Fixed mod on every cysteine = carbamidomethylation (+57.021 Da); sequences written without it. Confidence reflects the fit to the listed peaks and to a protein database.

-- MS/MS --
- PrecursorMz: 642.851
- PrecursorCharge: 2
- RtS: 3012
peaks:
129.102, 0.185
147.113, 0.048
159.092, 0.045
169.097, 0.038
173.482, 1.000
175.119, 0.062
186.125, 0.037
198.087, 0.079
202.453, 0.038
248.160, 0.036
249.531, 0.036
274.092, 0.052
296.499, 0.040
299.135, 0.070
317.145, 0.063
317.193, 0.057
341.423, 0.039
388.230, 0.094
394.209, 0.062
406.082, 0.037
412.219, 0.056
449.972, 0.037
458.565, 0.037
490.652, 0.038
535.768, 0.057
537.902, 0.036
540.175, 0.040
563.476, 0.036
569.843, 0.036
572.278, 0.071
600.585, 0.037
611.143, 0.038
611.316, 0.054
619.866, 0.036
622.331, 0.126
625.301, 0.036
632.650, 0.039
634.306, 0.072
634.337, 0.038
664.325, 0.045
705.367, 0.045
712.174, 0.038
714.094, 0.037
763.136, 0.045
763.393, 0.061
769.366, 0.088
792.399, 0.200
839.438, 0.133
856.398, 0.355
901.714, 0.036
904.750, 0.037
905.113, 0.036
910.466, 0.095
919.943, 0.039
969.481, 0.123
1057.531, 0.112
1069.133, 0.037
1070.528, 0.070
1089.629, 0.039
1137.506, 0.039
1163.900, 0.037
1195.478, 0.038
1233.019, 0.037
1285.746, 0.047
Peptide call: KVFFVTNNSTK, very likely
Theoretical neutral mass: 1283.6874 Da
Intensity explained: 13%
Neutral mass: 1283.687 Da
Order not fixed by the main ion series: K1-V2, T6-S9
Identified fragments: 129.102 -> y1-H2O+; 1057.531 -> y9+; 910.466 -> y8+; 763.393 -> y7+; 147.113 -> y1+; 664.325 -> y6+; 634.337 -> precursor-NH3++; 248.160 -> y2+
Apparently also in the isolation window: GSATLSM(ox)AYAAAR (2+), giving 175.119 -> y1+; 317.145 -> b4+; 317.193 -> y3+; 388.230 -> y4+; 622.331 -> y6+; 769.366 -> y7+; 856.398 -> y8+; 969.481 -> y9+; 1070.528 -> y10+

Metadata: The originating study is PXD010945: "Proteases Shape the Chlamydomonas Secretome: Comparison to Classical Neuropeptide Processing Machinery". The sample is from Chlamydomonas reinhardtii. Experimental condition: material: soluble secretome of mating gametes; extract: SDS-PAGE gel slice, tryptic digest. Proteolysis was carried out with trypsin. Acquisition details: instrument Orbitrap Fusion, fragmentation HCD.